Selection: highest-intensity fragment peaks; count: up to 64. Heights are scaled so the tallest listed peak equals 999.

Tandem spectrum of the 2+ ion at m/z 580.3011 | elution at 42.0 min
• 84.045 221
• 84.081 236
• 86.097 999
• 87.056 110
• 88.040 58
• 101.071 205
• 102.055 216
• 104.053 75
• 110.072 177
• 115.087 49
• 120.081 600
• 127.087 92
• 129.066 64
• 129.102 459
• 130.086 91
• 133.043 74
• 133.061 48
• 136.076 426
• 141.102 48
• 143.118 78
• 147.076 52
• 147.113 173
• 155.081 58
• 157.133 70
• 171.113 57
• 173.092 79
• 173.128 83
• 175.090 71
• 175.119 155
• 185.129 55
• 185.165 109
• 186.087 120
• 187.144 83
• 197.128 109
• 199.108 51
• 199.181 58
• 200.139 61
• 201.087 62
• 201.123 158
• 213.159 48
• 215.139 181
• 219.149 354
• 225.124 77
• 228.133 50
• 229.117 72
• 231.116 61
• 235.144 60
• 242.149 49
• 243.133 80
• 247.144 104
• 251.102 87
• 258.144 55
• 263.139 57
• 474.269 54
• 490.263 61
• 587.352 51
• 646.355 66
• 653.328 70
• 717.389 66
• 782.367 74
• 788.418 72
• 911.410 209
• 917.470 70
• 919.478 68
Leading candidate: ELEAALQTER
Chance of being right: 99%
Also possible: none
Calculated monoisotopic mass: 1158.5881 Da; Mass error: -0.4 ppm; Explained intensity: 29%; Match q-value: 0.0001
Assignments: imm(E-H2O) = 84.045 | imm(L/I) = 86.097 | imm(Q) = 101.071 | a1 = 102.055 | y1 = 175.119 | a2 = 215.139 | b2-H2O = 225.124 | b2 = 243.133 | y5 = 646.355 | y6 = 717.389 | y7 = 788.418 | y8 = 917.470

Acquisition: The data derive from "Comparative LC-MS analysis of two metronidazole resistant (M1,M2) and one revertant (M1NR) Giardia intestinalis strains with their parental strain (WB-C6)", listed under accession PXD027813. The sample under study is from Giardia lamblia ATCC 50803. Sample conditions: material: trophozoite cells; medium: TYI-S-33; strain: WB-C6; genotype: parental, metronidazole sensitive. Enzymatic digestion was performed using trypsin. Instrument: Q Exactive Plus (fragmentation by HCD).